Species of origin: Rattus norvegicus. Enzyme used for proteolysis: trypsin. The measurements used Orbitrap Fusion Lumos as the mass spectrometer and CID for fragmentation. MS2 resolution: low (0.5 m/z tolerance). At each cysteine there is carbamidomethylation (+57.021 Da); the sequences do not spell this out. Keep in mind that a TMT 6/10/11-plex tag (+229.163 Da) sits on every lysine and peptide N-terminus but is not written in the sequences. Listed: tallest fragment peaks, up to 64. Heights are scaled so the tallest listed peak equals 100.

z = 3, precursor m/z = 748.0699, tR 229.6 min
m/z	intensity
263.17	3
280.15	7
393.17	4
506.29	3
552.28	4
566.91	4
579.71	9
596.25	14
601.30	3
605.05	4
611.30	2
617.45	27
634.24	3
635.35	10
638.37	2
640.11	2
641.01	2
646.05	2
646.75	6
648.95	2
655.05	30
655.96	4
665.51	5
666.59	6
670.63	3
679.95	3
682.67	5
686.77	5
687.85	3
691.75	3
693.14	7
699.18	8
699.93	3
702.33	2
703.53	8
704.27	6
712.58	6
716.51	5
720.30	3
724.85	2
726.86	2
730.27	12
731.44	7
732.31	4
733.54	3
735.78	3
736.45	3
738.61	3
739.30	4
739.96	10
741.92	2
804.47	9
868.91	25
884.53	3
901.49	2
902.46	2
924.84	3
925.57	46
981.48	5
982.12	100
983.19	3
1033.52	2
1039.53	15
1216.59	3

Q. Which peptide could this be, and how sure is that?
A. FEQLSESAKEELINF (98%)

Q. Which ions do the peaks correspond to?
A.
  280.15 y2
  393.17 y3
  617.45 b3-NH3 or y5-H2O
  634.24 b3
  635.35 y5
  730.27 b4-NH3
  731.44 b4-NH3 iso1
  739.96 b9^2
  804.47 b10^2
  868.91 y13^2 or b11^2
  925.57 b12^2
  982.12 b13^2
  1039.53 b14^2

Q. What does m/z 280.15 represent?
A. Identity of m/z 280.15: y2 - the last 2 residues (NF), charge 1+.

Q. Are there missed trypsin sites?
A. n = 1; after K9.